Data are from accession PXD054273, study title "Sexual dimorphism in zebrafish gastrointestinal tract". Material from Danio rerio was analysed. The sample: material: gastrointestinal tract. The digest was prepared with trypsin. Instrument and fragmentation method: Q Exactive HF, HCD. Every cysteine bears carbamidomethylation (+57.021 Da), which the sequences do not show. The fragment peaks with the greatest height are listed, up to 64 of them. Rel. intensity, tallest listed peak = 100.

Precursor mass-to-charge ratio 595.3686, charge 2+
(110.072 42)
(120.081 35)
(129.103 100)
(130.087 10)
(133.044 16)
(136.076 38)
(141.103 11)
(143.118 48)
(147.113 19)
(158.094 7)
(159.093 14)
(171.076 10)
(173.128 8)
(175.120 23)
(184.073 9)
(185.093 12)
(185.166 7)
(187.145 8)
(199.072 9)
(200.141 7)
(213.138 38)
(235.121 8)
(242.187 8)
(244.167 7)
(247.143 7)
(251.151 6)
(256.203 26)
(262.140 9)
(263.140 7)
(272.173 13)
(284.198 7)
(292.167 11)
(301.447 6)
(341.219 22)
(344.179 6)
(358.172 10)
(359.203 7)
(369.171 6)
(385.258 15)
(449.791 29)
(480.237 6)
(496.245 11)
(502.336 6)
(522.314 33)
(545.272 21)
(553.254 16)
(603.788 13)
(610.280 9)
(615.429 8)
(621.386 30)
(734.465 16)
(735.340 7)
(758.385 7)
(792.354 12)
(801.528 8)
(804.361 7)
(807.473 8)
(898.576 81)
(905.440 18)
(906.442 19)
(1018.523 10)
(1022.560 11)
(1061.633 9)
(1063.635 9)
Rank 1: KYPSVITIIR, 99%
Mods: none
Molecular formula: C56H96N14O14
Cleavages seen: 6 of 9
Protein match: Uncharacterized protein LOC447817 (zgc:92161, A0A0R4IXF5)
Taxon: Danio rerio
Neutral mass: 1188.723 Da
Residues the ladder does not order: S4-V5, T7-I9
Identified fragments:
mz,ion
136.076,imm Y
158.094,y1-NH3
175.120,y1
292.167,b2
449.791,y8 2+
502.336,y4
522.314,y9-H2O 2+
615.429,y5
801.528,y7
898.576,y8
1061.633,y9